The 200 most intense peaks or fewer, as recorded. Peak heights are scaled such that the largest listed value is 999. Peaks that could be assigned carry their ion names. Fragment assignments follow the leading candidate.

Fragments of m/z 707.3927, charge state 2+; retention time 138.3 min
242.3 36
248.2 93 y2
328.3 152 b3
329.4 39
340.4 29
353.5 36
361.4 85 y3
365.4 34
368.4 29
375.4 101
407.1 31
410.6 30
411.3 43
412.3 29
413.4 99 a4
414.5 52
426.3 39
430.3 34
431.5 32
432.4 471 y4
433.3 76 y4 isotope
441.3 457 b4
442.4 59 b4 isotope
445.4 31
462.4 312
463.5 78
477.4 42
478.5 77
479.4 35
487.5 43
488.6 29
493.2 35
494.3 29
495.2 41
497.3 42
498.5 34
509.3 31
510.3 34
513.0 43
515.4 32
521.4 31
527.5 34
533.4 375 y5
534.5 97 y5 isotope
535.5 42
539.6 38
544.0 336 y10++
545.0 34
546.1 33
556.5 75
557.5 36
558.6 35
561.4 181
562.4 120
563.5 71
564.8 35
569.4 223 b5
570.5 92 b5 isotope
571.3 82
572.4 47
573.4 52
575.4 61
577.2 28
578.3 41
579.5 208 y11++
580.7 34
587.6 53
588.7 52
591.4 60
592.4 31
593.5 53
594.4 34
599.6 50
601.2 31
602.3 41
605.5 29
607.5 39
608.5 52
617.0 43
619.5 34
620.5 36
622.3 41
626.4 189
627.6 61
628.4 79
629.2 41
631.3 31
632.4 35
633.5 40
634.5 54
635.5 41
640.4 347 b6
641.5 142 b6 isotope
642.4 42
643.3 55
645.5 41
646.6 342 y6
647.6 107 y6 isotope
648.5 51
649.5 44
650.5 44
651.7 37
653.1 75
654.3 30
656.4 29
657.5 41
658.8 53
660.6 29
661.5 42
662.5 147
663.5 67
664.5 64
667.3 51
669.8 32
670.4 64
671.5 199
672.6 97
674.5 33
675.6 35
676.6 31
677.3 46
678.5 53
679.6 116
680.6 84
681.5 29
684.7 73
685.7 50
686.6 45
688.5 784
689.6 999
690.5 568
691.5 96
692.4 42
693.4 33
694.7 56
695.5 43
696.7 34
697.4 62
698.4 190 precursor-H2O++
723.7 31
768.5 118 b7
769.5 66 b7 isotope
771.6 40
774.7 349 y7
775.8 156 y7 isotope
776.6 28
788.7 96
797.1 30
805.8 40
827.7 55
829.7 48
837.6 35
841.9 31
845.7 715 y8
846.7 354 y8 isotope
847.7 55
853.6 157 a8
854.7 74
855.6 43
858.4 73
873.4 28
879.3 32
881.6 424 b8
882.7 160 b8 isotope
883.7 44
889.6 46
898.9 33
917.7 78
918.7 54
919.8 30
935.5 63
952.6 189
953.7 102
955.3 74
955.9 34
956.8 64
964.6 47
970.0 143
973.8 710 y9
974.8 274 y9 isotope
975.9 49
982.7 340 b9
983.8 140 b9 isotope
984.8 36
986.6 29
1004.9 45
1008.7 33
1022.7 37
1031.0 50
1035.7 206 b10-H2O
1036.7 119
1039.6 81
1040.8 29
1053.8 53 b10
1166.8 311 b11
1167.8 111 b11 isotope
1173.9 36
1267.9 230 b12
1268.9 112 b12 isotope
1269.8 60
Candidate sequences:
1) C[Pyro-carbamidomethyl]LALQAQITALTK | favoured, 70%
2) something unlisted | outside chance, 30%

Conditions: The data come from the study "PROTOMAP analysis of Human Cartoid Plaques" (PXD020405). Organism(s): Homo sapiens. Sample details: material: carotid atherosclerotic plaque tissue; clinical group: carotid atherosclerosis; method: SDS-PAGE in-gel tryptic digest, label-free LC-MS/MS; fraction: gel band 3. Proteolytic enzyme: trypsin. The method of fragmentation was CID. The fragment scans are low resolution (about ±0.5 m/z).